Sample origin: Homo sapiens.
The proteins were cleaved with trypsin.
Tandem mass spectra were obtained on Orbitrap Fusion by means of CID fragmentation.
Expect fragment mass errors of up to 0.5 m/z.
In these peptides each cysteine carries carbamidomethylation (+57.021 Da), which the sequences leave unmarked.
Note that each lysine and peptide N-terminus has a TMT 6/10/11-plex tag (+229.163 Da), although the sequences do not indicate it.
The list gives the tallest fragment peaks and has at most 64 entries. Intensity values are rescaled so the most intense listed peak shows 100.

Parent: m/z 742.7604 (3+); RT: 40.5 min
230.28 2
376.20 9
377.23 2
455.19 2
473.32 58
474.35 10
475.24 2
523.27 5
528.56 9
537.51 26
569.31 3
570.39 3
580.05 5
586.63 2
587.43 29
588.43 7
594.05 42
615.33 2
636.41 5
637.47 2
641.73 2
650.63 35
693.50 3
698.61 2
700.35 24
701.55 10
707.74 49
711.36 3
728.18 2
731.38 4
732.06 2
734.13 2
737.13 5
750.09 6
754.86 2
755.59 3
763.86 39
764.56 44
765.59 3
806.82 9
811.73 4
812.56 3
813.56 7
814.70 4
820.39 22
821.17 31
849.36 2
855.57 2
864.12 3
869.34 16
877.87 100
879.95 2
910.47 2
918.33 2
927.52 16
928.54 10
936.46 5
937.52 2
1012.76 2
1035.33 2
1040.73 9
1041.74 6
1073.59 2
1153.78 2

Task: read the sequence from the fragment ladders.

At charge 3+, a precursor m/z of 742.7604 gives a neutral mass of 2225.259 Da.

The y ladder begins at 19.018 (water plus a proton) and is read from the C-terminus:
y1 376.20: +357.18 = K(+229.16)
y2 473.32: +97.12 = P
y3 587.43: +114.11 = N
y4 700.35: +112.92 = L/I
y5 813.56: +113.21 = L/I
y6 927.52: +113.96 = N
y7 1040.73: +113.21 = L/I
y8 1153.78: +113.05 = L/I
From the last y ion to the whole peptide (MH+): 1072.49 = a gap, not read here

We read the b series from the N-terminus, starting from a proton (1.007):
b(n) 615.33: +614.32 = a gap, not read here
b(n) 849.36: +234.03 = a gap, perhaps A + Y, or F + S, or H + P, or M(+15.99) + S
b(n) 936.46: +87.10 = S
b(n) 1073.59: +137.13 = H

Reading, N- to C-terminus: {614.32}{234.03}SHLLNLLNPK (unresolved stretches are given as masses). Leu and Ile weigh the same, so both are written L.

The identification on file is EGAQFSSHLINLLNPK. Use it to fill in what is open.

Gap 614.32 -> (+229.16)-EGAQ (614.323)
Gap 234.03 -> FS (234.100)
The peptide's calculated mass is 2225.257 Da.

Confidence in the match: 99%
Matched peaks:
* 376.20 = y1
* 377.23 = y1 iso1
* 473.32 = y2
* 474.35 = y2 iso1
* 537.51 = b8^2+
* 587.43 = y3
* 588.43 = y3 iso1
* 594.05 = b9^2+
* 615.33 = b4
* 650.63 = b10^2+
* 700.35 = y4
* 701.55 = y4 iso1
* 707.74 = b11^2+
* 763.86 = b12^2+
* 806.82 = y12^2+
* 813.56 = y5
* 814.70 = y5 iso1
* 820.39 = b13^2+
* 849.36 = b6
* 877.87 = b14^2+
* 927.52 = y6
* 928.54 = y6 iso1
* 936.46 = b7
* 937.52 = b7 iso1
* 1040.73 = y7
* 1041.74 = y7 iso1
* 1073.59 = b8
* 1153.78 = y8